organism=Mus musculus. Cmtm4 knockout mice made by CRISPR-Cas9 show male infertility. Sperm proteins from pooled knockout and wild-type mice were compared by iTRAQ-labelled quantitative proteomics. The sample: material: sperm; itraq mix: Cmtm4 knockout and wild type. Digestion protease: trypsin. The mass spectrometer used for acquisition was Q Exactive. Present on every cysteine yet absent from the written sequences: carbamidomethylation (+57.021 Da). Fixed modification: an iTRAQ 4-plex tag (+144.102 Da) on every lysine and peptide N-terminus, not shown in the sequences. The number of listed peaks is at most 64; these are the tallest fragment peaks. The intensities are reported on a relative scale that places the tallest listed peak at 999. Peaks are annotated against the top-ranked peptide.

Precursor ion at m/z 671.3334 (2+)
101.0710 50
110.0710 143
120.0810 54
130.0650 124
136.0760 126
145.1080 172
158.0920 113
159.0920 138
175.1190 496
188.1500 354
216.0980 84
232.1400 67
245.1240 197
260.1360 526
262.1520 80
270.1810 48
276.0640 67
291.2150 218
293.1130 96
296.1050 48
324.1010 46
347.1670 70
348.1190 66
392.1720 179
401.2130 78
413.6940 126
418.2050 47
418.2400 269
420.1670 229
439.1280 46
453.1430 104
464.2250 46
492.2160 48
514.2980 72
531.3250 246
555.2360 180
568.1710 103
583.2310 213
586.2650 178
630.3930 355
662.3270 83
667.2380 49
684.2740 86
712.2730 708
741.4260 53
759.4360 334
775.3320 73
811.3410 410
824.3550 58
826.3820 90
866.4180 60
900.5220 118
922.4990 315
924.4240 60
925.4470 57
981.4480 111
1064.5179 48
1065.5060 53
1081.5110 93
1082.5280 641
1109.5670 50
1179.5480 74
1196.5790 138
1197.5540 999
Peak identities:
  175.1190 y1
  262.1520 y2
  418.2400 y4
  531.3250 y5
  630.3930 y6
  759.4360 y7
  922.4990 y8
  1082.5280 y9
  260.1360 b1
  420.1670 b2
  583.2310 b3
  712.2730 b4
  811.3410 b5
  924.4240 b6
  981.4480 b7
  158.0920 y1-NH3
  245.1240 y2-NH3
  401.2130 y4-NH3
  514.2980 y5-NH3
  741.4260 y7-H2O
  1064.5179 y9-H2O
  1065.5060 y9-NH3
  232.1400 a1
  392.1720 a2
  555.2360 a3
  684.2740 a4
  662.3270 prec-H2O 2+
  270.1810 int(VLG)
  293.1130 int(YE)
  296.1050 int(CY-CO)
  324.1010 int(CY)
  453.1430 int(CYE)
  136.0760 immonium Y
  145.1080 whole tag
Best hit: DCYEVLGVSR - very high, 99%
Mass error: +0.5 ppm
Cleavages seen: 9 of 9
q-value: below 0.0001
Source protein: DnaJ homolog subfamily C member 25 (Dnajc25, A2ALW5)
Protein positions: 48-57
Precursor neutral mass: 1340.652 Da
Order not shown by the fragments: none